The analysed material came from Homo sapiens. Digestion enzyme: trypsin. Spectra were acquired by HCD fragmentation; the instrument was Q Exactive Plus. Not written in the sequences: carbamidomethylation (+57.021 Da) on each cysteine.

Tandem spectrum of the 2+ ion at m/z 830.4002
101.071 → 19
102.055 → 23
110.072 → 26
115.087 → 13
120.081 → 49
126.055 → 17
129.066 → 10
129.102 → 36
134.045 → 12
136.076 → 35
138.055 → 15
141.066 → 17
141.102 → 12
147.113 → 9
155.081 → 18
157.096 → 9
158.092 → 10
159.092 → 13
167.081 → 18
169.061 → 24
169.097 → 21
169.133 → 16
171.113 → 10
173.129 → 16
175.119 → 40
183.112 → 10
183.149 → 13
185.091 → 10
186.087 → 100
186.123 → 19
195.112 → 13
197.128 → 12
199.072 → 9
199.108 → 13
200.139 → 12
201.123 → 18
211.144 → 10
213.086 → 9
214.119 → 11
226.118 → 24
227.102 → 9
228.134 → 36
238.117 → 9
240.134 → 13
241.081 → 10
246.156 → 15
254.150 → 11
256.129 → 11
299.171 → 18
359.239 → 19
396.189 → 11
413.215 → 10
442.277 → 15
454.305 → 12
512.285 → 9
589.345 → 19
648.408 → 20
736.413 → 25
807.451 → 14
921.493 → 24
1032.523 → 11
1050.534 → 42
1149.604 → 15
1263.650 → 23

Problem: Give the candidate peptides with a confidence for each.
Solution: {"ANINVENAFFT(+79.97)LAR": 0.99}

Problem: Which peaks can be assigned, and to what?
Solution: {"175.119": "y1", "246.156": "y2", "359.239": "y3", "186.087": "b2", "299.171": "b3", "413.215": "b4", "512.285": "b5", "442.277": "y4-98", "589.345": "y5-98", "736.413": "y6-98", "807.451": "y7-98", "921.493": "y8-98", "1050.534": "y9-98", "1149.604": "y10-98", "1263.650": "y11-98", "169.061": "b2-17", "396.189": "b4-17", "158.092": "a2", "186.123": "int NV-28", "200.139": "int NI-28", "214.119": "int NV", "228.134": "int NI", "102.055": "immonium E", "120.081": "immonium F"}